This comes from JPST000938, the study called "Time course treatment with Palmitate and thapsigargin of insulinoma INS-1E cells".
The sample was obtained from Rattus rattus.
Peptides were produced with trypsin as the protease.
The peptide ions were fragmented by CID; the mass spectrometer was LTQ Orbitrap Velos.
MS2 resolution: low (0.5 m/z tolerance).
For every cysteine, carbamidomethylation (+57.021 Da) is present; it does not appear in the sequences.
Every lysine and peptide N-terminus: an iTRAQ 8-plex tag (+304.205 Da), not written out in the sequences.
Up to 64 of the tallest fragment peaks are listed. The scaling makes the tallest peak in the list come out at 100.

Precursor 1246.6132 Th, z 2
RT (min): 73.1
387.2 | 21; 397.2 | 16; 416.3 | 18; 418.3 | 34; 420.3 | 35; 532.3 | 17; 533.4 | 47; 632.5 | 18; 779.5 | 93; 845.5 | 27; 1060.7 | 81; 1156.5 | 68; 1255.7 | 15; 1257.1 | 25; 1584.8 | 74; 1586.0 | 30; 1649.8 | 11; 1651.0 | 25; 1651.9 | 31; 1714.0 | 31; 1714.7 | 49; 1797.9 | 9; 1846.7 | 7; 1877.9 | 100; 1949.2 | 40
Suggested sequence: DIVM[Oxidation]PTYDLTDSVLETM[Oxidation]GR (0.90)
Modified residues: oxidation on M4 and oxidation on M17; Chemical formula: C99[13C]7H174N25[15N]O38S2; Bonds covered: 6 of 18; Protein: Protein O-glucosyltransferase 2 (Poglut2, A0A8I6AI78); Location: 264-282; Neutral mass: 2491.212 Da
Marked peaks: 420.3 = b1, 533.4 = b2, 632.5 = b3, 779.5 = b4, 1255.7 = b8, 1584.8 = b11, 1714.0 = y15